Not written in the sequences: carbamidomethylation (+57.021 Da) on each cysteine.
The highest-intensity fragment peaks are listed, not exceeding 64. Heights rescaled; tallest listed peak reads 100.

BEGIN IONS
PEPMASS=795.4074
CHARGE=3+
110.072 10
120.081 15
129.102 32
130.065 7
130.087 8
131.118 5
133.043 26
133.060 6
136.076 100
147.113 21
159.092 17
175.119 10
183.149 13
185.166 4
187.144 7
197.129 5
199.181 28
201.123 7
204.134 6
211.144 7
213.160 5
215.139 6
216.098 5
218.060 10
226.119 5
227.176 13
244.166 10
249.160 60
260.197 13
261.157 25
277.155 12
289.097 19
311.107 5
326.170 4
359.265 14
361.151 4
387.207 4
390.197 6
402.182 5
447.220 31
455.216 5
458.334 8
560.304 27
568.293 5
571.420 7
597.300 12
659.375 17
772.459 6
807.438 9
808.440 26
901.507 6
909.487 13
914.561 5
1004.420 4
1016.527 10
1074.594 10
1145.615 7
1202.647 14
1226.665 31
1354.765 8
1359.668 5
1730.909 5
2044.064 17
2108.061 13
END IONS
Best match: IYGGTYM[+15.9949]LDKPIDEIVLGEGGK, probability 0.99
Modifications: oxidation on M7 | Molecular formula: C107H170N24O35S | Monoisotopic mass: 2383.1981 Da | Mass error: +0.9 ppm | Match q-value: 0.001 | Specificity: one end was not made by the enzyme | Residues whose order the peaks leave open: I1-Y2, G3-D9, P11-I12
Fragment assignments:
| m/z | ion |
|---|---|
| 129.10 | y1-H2O |
| 130.09 | y1-NH3 |
| 136.08 | Y immonium |
| 147.11 | y1 |
| 183.15 | PI-CO internal |
| 185.17 | IV-CO internal |
| 204.13 | y2 |
| 211.14 | PI internal |
| 213.16 | IV internal |
| 216.10 | GGT internal |
| 249.16 | a2 |
| 261.16 | y3 |
| 277.16 | b2 |
| 311.11 | YM[+15.9949] internal |
| 326.17 | PID internal |
| 390.20 | y4 |
| 447.22 | y5 |
| 455.22 | PIDE internal |
| 560.30 | y6 |
| 659.38 | y7 |
| 772.46 | y8 |
| 901.51 | y9 |
| 1016.53 | y10 |
| 1226.67 | y12 |
| 1354.77 | y13 |
| 2044.06 | y20-CH4SO |
| 2108.06 | y20 |

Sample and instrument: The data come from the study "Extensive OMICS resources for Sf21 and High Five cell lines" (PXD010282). The study covers Spodoptera frugiperda and Trichoplusia ni. Experimental condition: strain: Sf21; material: cells; extract: tryptic peptides, high pH reversed-phase prefractionated; method: MaxQuant Andromeda peak list, HCD FTMS. The sample was digested using trypsin. Multiply charged fragments may be listed at their singly charged m/z, since the data were charge-deconvoluted.